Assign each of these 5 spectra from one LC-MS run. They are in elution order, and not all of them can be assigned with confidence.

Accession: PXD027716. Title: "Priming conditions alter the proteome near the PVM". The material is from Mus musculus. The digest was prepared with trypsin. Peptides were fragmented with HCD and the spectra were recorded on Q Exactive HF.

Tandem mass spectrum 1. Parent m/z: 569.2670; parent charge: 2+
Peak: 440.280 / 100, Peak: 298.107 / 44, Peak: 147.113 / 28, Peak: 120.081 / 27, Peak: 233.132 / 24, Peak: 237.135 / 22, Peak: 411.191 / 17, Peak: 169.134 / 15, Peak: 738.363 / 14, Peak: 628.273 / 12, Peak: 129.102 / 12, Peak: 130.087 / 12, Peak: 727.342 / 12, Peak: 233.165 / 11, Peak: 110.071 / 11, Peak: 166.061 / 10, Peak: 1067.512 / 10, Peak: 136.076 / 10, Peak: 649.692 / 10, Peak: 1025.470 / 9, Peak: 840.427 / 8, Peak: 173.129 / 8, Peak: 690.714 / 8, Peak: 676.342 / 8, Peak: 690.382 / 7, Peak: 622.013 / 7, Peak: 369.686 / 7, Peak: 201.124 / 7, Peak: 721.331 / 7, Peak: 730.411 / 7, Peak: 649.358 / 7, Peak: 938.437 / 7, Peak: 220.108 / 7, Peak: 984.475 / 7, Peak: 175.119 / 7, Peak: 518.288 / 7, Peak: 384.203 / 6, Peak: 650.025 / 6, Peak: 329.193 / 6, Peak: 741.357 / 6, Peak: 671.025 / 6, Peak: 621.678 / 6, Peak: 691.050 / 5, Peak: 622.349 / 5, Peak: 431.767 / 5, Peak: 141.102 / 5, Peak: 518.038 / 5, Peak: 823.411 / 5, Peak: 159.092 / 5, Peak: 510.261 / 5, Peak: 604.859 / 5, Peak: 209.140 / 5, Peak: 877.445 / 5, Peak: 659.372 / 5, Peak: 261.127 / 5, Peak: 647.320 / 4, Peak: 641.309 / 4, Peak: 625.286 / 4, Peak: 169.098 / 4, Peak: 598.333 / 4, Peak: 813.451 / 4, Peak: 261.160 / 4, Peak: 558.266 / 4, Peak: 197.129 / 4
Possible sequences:
  VHFEDVLC[+47.9847]K | 90%
Matched intensity: 34%
Protein: Protein Niban 2 (Niban2, Q8R1F1)
Marked peaks:
Peak: 440.280 / 100 n/a, Peak: 298.107 / 44 y2, Peak: 147.113 / 28 y1, Peak: 120.081 / 27 immonium F, Peak: 233.132 / 24 n/a, Peak: 237.135 / 22 b2, Peak: 411.191 / 17 y3, Peak: 169.134 / 15 n/a, Peak: 738.363 / 14 n/a, Peak: 628.273 / 12 b5, Peak: 129.102 / 12 y1-H2O, Peak: 130.087 / 12 y1-NH3, Peak: 727.342 / 12 b6, Peak: 233.165 / 11 n/a, Peak: 110.071 / 11 immonium H, Peak: 166.061 / 10 n/a, Peak: 1067.512 / 10 n/a, Peak: 136.076 / 10 n/a, Peak: 649.692 / 10 n/a, Peak: 1025.470 / 9 n/a, Peak: 840.427 / 8 b7, Peak: 173.129 / 8 n/a, Peak: 690.714 / 8 n/a, Peak: 676.342 / 8 n/a, Peak: 690.382 / 7 n/a, Peak: 622.013 / 7 n/a, Peak: 369.686 / 7 n/a, Peak: 201.124 / 7 n/a, Peak: 721.331 / 7 n/a, Peak: 730.411 / 7 n/a, Peak: 649.358 / 7 n/a, Peak: 938.437 / 7 n/a, Peak: 220.108 / 7 n/a, Peak: 984.475 / 7 n/a, Peak: 175.119 / 7 n/a, Peak: 518.288 / 7 n/a, Peak: 384.203 / 6 b3, Peak: 650.025 / 6 n/a, Peak: 329.193 / 6 n/a, Peak: 741.357 / 6 n/a, Peak: 671.025 / 6 n/a, Peak: 621.678 / 6 n/a, Peak: 691.050 / 5 n/a, Peak: 622.349 / 5 n/a, Peak: 431.767 / 5 n/a, Peak: 141.102 / 5 n/a, Peak: 518.038 / 5 n/a, Peak: 823.411 / 5 n/a, Peak: 159.092 / 5 n/a, Peak: 510.261 / 5 y4, Peak: 604.859 / 5 n/a, Peak: 209.140 / 5 a2, Peak: 877.445 / 5 n/a, Peak: 659.372 / 5 n/a, Peak: 261.127 / 5 n/a, Peak: 647.320 / 4 n/a, Peak: 641.309 / 4 n/a, Peak: 625.286 / 4 y5, Peak: 169.098 / 4 n/a, Peak: 598.333 / 4 n/a, Peak: 813.451 / 4 n/a, Peak: 261.160 / 4 n/a, Peak: 558.266 / 4 n/a, Peak: 197.129 / 4 n/a

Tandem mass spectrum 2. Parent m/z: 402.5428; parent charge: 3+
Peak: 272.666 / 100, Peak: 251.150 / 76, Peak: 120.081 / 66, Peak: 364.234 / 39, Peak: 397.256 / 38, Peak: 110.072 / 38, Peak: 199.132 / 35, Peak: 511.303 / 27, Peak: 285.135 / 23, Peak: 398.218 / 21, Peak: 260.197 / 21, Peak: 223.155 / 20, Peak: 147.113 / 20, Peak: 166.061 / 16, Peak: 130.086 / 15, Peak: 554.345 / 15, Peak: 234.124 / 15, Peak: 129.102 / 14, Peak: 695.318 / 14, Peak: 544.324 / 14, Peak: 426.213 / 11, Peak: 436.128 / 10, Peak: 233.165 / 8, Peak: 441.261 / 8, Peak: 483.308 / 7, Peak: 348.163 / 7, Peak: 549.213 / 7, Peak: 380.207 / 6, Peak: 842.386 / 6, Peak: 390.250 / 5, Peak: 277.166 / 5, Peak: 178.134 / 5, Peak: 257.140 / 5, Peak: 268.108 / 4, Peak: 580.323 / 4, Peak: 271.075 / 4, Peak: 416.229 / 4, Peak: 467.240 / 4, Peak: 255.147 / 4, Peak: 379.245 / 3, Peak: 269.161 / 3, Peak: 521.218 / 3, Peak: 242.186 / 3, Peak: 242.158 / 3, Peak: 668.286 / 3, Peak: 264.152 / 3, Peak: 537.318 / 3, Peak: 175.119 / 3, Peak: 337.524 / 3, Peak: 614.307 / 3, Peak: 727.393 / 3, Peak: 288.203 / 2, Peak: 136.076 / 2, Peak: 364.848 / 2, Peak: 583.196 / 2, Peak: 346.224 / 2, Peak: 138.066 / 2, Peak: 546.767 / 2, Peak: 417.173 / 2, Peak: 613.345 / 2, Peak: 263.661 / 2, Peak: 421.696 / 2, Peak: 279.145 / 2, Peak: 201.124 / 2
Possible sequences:
  LHLFC[+47.9847]FHLK | 90%
Matched intensity: 80%
Marked peaks:
Peak: 272.666 / 100 y4^2+, Peak: 251.150 / 76 b2, Peak: 120.081 / 66 immonium F, Peak: 364.234 / 39 b3, Peak: 397.256 / 38 y3, Peak: 110.072 / 38 immonium H, Peak: 199.132 / 35 y3^2+, Peak: 511.303 / 27 b4, Peak: 285.135 / 23 FH internal, Peak: 398.218 / 21 HLF internal, Peak: 260.197 / 21 y2, Peak: 223.155 / 20 a2, Peak: 147.113 / 20 y1, Peak: 166.061 / 16 n/a, Peak: 130.086 / 15 y1-NH3, Peak: 554.345 / 15 n/a, Peak: 234.124 / 15 n/a, Peak: 129.102 / 14 y1-H2O, Peak: 695.318 / 14 y5, Peak: 544.324 / 14 y4, Peak: 426.213 / 11 n/a, Peak: 436.128 / 10 C[+47.9847]FH internal, Peak: 233.165 / 8 n/a, Peak: 441.261 / 8 n/a, Peak: 483.308 / 7 a4, Peak: 348.163 / 7 y5^2+, Peak: 549.213 / 7 HLFC[+47.9847] internal, Peak: 380.207 / 6 n/a, Peak: 842.386 / 6 y6, Peak: 390.250 / 5 n/a, Peak: 277.166 / 5 n/a, Peak: 178.134 / 5 n/a, Peak: 257.140 / 5 FH-CO internal, Peak: 268.108 / 4 n/a, Peak: 580.323 / 4 n/a, Peak: 271.075 / 4 n/a, Peak: 416.229 / 4 n/a, Peak: 467.240 / 4 n/a, Peak: 255.147 / 4 n/a, Peak: 379.245 / 3 y3-H2O, Peak: 269.161 / 3 n/a, Peak: 521.218 / 3 n/a, Peak: 242.186 / 3 y2-H2O, Peak: 242.158 / 3 n/a, Peak: 668.286 / 3 n/a, Peak: 264.152 / 3 y4-NH3^2+, Peak: 537.318 / 3 n/a, Peak: 175.119 / 3 n/a, Peak: 337.524 / 3 n/a, Peak: 614.307 / 3 n/a, Peak: 727.393 / 3 n/a, Peak: 288.203 / 2 n/a, Peak: 136.076 / 2 n/a, Peak: 364.848 / 2 y8^3+, Peak: 583.196 / 2 FC[+47.9847]FH internal, Peak: 346.224 / 2 b3-H2O, Peak: 138.066 / 2 n/a, Peak: 546.767 / 2 y8^2+, Peak: 417.173 / 2 n/a, Peak: 613.345 / 2 n/a, Peak: 263.661 / 2 n/a, Peak: 421.696 / 2 y6^2+, Peak: 279.145 / 2 n/a, Peak: 201.124 / 2 n/a

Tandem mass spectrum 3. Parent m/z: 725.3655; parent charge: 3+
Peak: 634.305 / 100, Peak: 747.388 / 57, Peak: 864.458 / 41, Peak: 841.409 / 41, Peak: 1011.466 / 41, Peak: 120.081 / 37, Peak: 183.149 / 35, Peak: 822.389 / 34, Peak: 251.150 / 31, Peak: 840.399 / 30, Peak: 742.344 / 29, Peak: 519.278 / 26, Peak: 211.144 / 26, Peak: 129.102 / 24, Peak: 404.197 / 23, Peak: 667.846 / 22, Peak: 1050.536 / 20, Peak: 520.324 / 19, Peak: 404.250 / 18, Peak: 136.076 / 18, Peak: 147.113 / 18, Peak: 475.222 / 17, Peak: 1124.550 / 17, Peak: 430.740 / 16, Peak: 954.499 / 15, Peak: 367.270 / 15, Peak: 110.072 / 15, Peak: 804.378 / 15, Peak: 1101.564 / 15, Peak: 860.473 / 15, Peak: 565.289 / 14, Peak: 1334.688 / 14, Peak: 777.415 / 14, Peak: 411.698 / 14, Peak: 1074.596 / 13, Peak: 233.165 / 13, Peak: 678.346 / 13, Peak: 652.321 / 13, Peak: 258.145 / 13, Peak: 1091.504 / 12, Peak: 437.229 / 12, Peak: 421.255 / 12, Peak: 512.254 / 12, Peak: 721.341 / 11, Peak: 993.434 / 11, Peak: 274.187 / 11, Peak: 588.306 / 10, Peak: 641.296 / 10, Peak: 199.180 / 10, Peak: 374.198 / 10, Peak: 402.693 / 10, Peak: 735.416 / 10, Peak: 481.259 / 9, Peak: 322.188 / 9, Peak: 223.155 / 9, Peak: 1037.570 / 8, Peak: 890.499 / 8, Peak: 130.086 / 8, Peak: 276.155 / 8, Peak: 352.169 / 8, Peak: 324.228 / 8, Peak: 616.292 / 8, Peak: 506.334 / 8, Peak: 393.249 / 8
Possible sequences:
  HLWQSSTPLIC[+47.9847]LIDDKEK | 90%
Matched intensity: 60%
Protein: Interferon-induced very large GTPase 1 (Gvin1, Q80SU7)
Marked peaks:
Peak: 634.305 / 100 y5, Peak: 747.388 / 57 y6, Peak: 864.458 / 41 n/a, Peak: 841.409 / 41 n/a, Peak: 1011.466 / 41 y8, Peak: 120.081 / 37 n/a, Peak: 183.149 / 35 PL-CO internal, Peak: 822.389 / 34 b7-H2O, Peak: 251.150 / 31 b2, Peak: 840.399 / 30 b7, Peak: 742.344 / 29 n/a, Peak: 519.278 / 26 y4, Peak: 211.144 / 26 PL internal, Peak: 129.102 / 24 y1-H2O, Peak: 404.197 / 23 n/a, Peak: 667.846 / 22 y11^2+, Peak: 1050.536 / 20 b9, Peak: 520.324 / 19 n/a, Peak: 404.250 / 18 y3, Peak: 136.076 / 18 n/a, Peak: 147.113 / 18 y1, Peak: 475.222 / 17 PLIC[+47.9847] internal, Peak: 1124.550 / 17 y9, Peak: 430.740 / 16 y7^2+, Peak: 954.499 / 15 n/a, Peak: 367.270 / 15 n/a, Peak: 110.072 / 15 immonium H, Peak: 804.378 / 15 n/a, Peak: 1101.564 / 15 n/a, Peak: 860.473 / 15 y7, Peak: 565.289 / 14 b4, Peak: 1334.688 / 14 y11, Peak: 777.415 / 14 n/a, Peak: 411.698 / 14 b7-H2O^2+, Peak: 1074.596 / 13 n/a, Peak: 233.165 / 13 n/a, Peak: 678.346 / 13 n/a, Peak: 652.321 / 13 b5, Peak: 258.145 / 13 y2-H2O, Peak: 1091.504 / 12 n/a, Peak: 437.229 / 12 b3, Peak: 421.255 / 12 n/a, Peak: 512.254 / 12 n/a, Peak: 721.341 / 11 b6-H2O, Peak: 993.434 / 11 n/a, Peak: 274.187 / 11 n/a, Peak: 588.306 / 10 PLIC[+47.9847]L internal, Peak: 641.296 / 10 n/a, Peak: 199.180 / 10 n/a, Peak: 374.198 / 10 y6^2+, Peak: 402.693 / 10 n/a, Peak: 735.416 / 10 n/a, Peak: 481.259 / 9 n/a, Peak: 322.188 / 9 n/a, Peak: 223.155 / 9 a2, Peak: 1037.570 / 8 n/a, Peak: 890.499 / 8 n/a, Peak: 130.086 / 8 y1-NH3, Peak: 276.155 / 8 y2, Peak: 352.169 / 8 n/a, Peak: 324.228 / 8 PLI internal, Peak: 616.292 / 8 y5-H2O, Peak: 506.334 / 8 n/a, Peak: 393.249 / 8 n/a

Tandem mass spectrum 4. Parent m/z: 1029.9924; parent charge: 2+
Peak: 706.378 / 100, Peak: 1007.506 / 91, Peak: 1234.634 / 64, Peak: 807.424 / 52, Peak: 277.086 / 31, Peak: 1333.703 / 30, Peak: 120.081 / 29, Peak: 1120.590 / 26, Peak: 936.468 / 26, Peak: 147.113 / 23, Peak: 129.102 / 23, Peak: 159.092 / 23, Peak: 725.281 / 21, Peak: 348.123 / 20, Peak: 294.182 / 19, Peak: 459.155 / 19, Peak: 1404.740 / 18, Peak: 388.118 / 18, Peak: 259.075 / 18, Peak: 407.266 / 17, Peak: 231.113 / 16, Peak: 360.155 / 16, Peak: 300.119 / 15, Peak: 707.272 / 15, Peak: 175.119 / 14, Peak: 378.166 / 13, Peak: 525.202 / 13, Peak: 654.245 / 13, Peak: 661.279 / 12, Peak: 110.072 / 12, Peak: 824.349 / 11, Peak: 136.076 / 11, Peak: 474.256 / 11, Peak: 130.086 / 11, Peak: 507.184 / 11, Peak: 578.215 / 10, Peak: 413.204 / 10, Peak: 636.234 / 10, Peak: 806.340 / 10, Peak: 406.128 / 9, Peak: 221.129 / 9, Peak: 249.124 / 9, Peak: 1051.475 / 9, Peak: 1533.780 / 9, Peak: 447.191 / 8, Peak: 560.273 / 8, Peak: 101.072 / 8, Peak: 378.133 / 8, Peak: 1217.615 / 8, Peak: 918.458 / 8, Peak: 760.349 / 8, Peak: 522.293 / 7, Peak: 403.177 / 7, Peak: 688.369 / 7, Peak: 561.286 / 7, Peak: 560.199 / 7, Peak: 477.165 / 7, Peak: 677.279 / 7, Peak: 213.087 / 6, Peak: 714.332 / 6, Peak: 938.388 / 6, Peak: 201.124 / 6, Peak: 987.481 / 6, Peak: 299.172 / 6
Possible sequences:
  FTEM[+15.9949]EAVNIAETPSDLFK isolated at M+1 | 99%
Matched intensity: 85%
Protein: V-type proton ATPase subunit d 2 (Atp6v0d2, Q80SY3)
Marked peaks:
Peak: 706.378 / 100 y6, Peak: 1007.506 / 91 y9, Peak: 1234.634 / 64 y11, Peak: 807.424 / 52 y7, Peak: 277.086 / 31 EM[+15.9949] internal, Peak: 1333.703 / 30 y12, Peak: 120.081 / 29 immonium F, Peak: 1120.590 / 26 y10, Peak: 936.468 / 26 y8, Peak: 147.113 / 23 y1, Peak: 129.102 / 23 y1-H2O, Peak: 159.092 / 23 n/a, Peak: 725.281 / 21 b6, Peak: 348.123 / 20 M[+15.9949]EA internal, Peak: 294.182 / 19 y2, Peak: 459.155 / 19 n/a, Peak: 1404.740 / 18 y13, Peak: 388.118 / 18 EM[+15.9949]E-H2O internal, Peak: 259.075 / 18 EM[+15.9949]-H2O internal, Peak: 407.266 / 17 y3, Peak: 231.113 / 16 b2-H2O, Peak: 360.155 / 16 b3-H2O, Peak: 300.119 / 15 PSD internal, Peak: 707.272 / 15 b6-H2O, Peak: 175.119 / 14 n/a, Peak: 378.166 / 13 b3, Peak: 525.202 / 13 b4, Peak: 654.245 / 13 b5, Peak: 661.279 / 12 b6-CH4SO, Peak: 110.072 / 12 n/a, Peak: 824.349 / 11 b7, Peak: 136.076 / 11 n/a, Peak: 474.256 / 11 n/a, Peak: 130.086 / 11 y1-NH3, Peak: 507.184 / 11 n/a, Peak: 578.215 / 10 n/a, Peak: 413.204 / 10 PSDL internal, Peak: 636.234 / 10 b5-H2O, Peak: 806.340 / 10 b7-H2O, Peak: 406.128 / 9 EM[+15.9949]E internal, Peak: 221.129 / 9 a2, Peak: 249.124 / 9 b2, Peak: 1051.475 / 9 b9, Peak: 1533.780 / 9 y14, Peak: 447.191 / 8 M[+15.9949]EAV internal, Peak: 560.273 / 8 PSDLF internal, Peak: 101.072 / 8 n/a, Peak: 378.133 / 8 TEM[+15.9949] internal, Peak: 1217.615 / 8 y11-NH3, Peak: 918.458 / 8 y8-H2O, Peak: 760.349 / 8 b7-CH4SO, Peak: 522.293 / 7 y4, Peak: 403.177 / 7 n/a, Peak: 688.369 / 7 y6-H2O, Peak: 561.286 / 7 n/a, Peak: 560.199 / 7 n/a, Peak: 477.165 / 7 EM[+15.9949]EA internal, Peak: 677.279 / 7 n/a, Peak: 213.087 / 6 n/a, Peak: 714.332 / 6 n/a, Peak: 938.388 / 6 b8, Peak: 201.124 / 6 n/a, Peak: 987.481 / 6 b9-CH4SO, Peak: 299.172 / 6 NIA internal

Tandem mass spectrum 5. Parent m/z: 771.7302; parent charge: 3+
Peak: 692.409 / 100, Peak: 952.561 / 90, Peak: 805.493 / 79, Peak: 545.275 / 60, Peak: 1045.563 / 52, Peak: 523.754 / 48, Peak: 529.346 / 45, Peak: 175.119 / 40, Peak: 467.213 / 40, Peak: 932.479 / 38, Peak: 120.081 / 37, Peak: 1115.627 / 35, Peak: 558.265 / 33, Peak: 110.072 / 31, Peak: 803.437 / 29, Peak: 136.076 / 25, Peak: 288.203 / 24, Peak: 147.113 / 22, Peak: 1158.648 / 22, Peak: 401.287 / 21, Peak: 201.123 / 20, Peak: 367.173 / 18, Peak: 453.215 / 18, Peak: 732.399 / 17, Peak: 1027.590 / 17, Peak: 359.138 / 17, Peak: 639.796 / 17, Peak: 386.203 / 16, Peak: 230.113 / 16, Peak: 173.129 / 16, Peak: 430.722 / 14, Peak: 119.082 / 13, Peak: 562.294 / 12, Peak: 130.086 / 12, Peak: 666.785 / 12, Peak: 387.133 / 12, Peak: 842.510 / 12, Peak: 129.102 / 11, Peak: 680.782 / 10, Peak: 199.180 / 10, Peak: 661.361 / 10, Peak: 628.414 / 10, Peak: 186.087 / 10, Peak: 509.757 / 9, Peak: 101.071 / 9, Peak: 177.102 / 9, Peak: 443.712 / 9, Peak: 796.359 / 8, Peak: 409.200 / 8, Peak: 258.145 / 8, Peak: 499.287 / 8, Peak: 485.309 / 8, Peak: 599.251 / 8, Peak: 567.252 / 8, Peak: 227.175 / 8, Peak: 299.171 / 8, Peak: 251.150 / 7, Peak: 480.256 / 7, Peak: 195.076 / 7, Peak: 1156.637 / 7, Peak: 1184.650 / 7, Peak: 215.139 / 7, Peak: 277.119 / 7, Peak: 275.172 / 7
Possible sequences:
  LRLPTDTLQELLDVHAAC[+47.9847]EK | 20%
  MGVGGVGSGPGPGPGPGTPSGPALQPK | 10%
The evidence is split between these peptides.
Marked peaks (top candidate):
Peak: 692.409 / 100 n/a, Peak: 952.561 / 90 n/a, Peak: 805.493 / 79 n/a, Peak: 545.275 / 60 n/a, Peak: 1045.563 / 52 n/a, Peak: 523.754 / 48 n/a, Peak: 529.346 / 45 n/a, Peak: 175.119 / 40 n/a, Peak: 467.213 / 40 n/a, Peak: 932.479 / 38 n/a, Peak: 120.081 / 37 n/a, Peak: 1115.627 / 35 n/a, Peak: 558.265 / 33 n/a, Peak: 110.072 / 31 immonium H, Peak: 803.437 / 29 n/a, Peak: 136.076 / 25 n/a, Peak: 288.203 / 24 n/a, Peak: 147.113 / 22 y1, Peak: 1158.648 / 22 n/a, Peak: 401.287 / 21 n/a, Peak: 201.123 / 20 n/a, Peak: 367.173 / 18 n/a, Peak: 453.215 / 18 n/a, Peak: 732.399 / 17 n/a, Peak: 1027.590 / 17 n/a, Peak: 359.138 / 17 n/a, Peak: 639.796 / 17 n/a, Peak: 386.203 / 16 n/a, Peak: 230.113 / 16 n/a, Peak: 173.129 / 16 n/a, Peak: 430.722 / 14 n/a, Peak: 119.082 / 13 n/a, Peak: 562.294 / 12 n/a, Peak: 130.086 / 12 y1-NH3, Peak: 666.785 / 12 n/a, Peak: 387.133 / 12 n/a, Peak: 842.510 / 12 n/a, Peak: 129.102 / 11 y1-H2O, Peak: 680.782 / 10 n/a, Peak: 199.180 / 10 n/a, Peak: 661.361 / 10 n/a, Peak: 628.414 / 10 n/a, Peak: 186.087 / 10 n/a, Peak: 509.757 / 9 n/a, Peak: 101.071 / 9 immonium Q, Peak: 177.102 / 9 n/a, Peak: 443.712 / 9 n/a, Peak: 796.359 / 8 n/a, Peak: 409.200 / 8 n/a, Peak: 258.145 / 8 y2-H2O, Peak: 499.287 / 8 n/a, Peak: 485.309 / 8 n/a, Peak: 599.251 / 8 n/a, Peak: 567.252 / 8 n/a, Peak: 227.175 / 8 n/a, Peak: 299.171 / 8 n/a, Peak: 251.150 / 7 n/a, Peak: 480.256 / 7 n/a, Peak: 195.076 / 7 n/a, Peak: 1156.637 / 7 n/a, Peak: 1184.650 / 7 n/a, Peak: 215.139 / 7 n/a, Peak: 277.119 / 7 n/a, Peak: 275.172 / 7 n/a